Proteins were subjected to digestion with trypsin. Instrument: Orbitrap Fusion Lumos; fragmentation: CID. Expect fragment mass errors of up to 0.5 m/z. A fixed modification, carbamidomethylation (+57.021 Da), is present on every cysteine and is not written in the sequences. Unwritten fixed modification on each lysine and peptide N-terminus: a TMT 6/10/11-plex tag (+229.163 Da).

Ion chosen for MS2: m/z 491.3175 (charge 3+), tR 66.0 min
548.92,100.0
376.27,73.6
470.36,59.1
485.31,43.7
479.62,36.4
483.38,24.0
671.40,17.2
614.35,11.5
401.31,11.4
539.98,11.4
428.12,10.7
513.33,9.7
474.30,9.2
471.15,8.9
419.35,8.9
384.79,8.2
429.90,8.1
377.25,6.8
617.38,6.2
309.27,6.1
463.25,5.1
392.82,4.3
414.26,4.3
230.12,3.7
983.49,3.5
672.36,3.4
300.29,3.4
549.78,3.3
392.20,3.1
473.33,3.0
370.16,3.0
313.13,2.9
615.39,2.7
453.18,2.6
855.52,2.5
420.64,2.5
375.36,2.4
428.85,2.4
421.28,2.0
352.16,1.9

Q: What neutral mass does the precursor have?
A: That works out to 1470.931 Da: (m/z − 1.00728) × 3.

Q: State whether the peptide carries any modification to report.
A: None.

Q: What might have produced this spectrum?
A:
#1 GLLTGPSQLK (prob. 99%)

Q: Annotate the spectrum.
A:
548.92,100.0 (b(9)++)
376.27,73.6 (y(1))
470.36,59.1 (?)
485.31,43.7 (?)
479.62,36.4 (?)
483.38,24.0 (b(8)-H2O++)
671.40,17.2 (b(5))
614.35,11.5 (b(4))
401.31,11.4 (y(5)++)
539.98,11.4 (b(9)-H2O++)
428.12,10.7 (b(7)++)
513.33,9.7 (b(3))
474.30,9.2 (?)
471.15,8.9 (?)
419.35,8.9 (b(7)-H2O++)
384.79,8.2 (b(6)++)
429.90,8.1 (y(6)++)
377.25,6.8 (y(1) isotope)
617.38,6.2 (y(3))
309.27,6.1 (y(3)++)
463.25,5.1 (?)
392.82,4.3 (?)
414.26,4.3 (?)
230.12,3.7 (?)
983.49,3.5 (b(8))
672.36,3.4 (b(5) isotope)
300.29,3.4 (?)
549.78,3.3 (?)
392.20,3.1 (y(5)-H2O++)
473.33,3.0 (?)
370.16,3.0 (?)
313.13,2.9 (?)
615.39,2.7 (b(4) isotope)
453.18,2.6 (?)
855.52,2.5 (b(7))
420.64,2.5 (?)
375.36,2.4 (?)
428.85,2.4 (?)
421.28,2.0 (?)
352.16,1.9 (?)